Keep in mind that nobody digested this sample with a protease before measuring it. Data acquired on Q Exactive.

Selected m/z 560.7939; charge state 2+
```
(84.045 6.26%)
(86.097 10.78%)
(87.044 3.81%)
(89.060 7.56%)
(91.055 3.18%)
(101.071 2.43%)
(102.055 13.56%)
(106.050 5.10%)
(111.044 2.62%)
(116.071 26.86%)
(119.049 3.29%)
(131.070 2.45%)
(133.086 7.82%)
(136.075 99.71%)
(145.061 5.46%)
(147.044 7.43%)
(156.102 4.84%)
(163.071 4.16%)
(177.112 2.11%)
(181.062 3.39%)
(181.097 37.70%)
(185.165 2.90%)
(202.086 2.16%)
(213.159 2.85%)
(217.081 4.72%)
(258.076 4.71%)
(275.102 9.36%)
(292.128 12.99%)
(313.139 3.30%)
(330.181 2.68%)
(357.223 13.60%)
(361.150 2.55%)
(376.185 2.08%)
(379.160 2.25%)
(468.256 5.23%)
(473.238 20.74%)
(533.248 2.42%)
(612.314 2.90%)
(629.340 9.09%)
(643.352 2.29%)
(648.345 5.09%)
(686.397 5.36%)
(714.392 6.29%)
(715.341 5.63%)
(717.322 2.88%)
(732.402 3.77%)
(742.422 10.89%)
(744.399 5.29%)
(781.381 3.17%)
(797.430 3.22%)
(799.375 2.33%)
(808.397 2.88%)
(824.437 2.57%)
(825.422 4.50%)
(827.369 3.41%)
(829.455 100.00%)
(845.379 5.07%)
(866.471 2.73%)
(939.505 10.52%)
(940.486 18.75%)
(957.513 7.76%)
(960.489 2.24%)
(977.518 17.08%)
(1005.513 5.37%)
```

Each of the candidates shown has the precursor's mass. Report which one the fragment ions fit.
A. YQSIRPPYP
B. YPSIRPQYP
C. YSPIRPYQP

It is A, YQSIRPPYP.

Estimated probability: 0.99
Ion assignments: immonium Q-NH3 at 84.045, immonium L/I at 86.097, immonium Q at 101.071, y1+ at 116.071, immonium Y at 136.075, b2-NH3+ at 275.102, b2+ at 292.128, int(SIR) at 357.223, b3-H2O+ at 361.150, y3+ at 376.185, b3+ at 379.160, y4+ at 473.238, y5-NH3+ at 612.314, y5+ at 629.340, b5+ at 648.345, y6+ at 742.422, b7-H2O+ at 824.437, b7-NH3+ at 825.422, y7+ at 829.455, y8-H2O+ at 939.505, y8-NH3+ at 940.486, y8+ at 957.513, a8+ at 977.518, b8+ at 1005.513